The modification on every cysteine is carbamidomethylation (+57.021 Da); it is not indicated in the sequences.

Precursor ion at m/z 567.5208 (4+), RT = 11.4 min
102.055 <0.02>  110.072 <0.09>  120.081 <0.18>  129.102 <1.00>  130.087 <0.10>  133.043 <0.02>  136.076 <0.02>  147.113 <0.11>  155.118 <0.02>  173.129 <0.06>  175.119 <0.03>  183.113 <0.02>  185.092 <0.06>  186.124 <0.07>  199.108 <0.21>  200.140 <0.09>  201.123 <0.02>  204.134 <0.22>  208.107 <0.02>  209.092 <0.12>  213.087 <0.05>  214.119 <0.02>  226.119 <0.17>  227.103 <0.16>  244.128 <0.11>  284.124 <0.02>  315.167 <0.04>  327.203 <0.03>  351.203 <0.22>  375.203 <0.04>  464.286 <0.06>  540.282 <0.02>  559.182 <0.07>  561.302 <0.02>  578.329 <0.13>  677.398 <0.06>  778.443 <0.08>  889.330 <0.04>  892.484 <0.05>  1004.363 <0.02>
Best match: KDPEGCDKSDDKNTVNLFGK (probable)
Modifications: only the fixed ones
Molecular formula: C94H151N27O36S
Calculated monoisotopic mass: 2266.0536 Da
Error: +0.2 ppm
Observed mass: 2266.054 Da
Order not fixed by the main ion series: K1-D2, P3-K12
Assignments: y1-H2O 129.102, y3 351.203, y2 204.134, immonium F 120.081, b2-H2O 226.119, b2-NH3 227.103, y5 578.329, b2 244.128, y1 147.113, y1-NH3 130.087, y7 778.443, y2-H2O 186.124, PEGCD internal 559.182, y4 464.286, DP-CO internal 185.092, TV-CO internal 173.129, y6 677.398, y8 892.484, DP internal 213.087, NTV internal 315.167, NLF internal 375.203, VNL internal 327.203, VN internal 214.119, TV-H2O internal 183.113, PEG internal 284.124, immonium E 102.055, y5-NH3 561.302, immonium C(cam) 133.043, TV internal 201.123

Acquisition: Species sampled: Homo sapiens. Conditions of this sample: strain: HUVEC (primary human umbilical vein endothelial cells); material: endothelial cells; treatment: interleukin 1-beta; extract: cytoplasmic fraction; method: Q Exactive, data-dependent acquisition, label-free. Protein cleavage by trypsin. Ion dissociation was performed by HCD.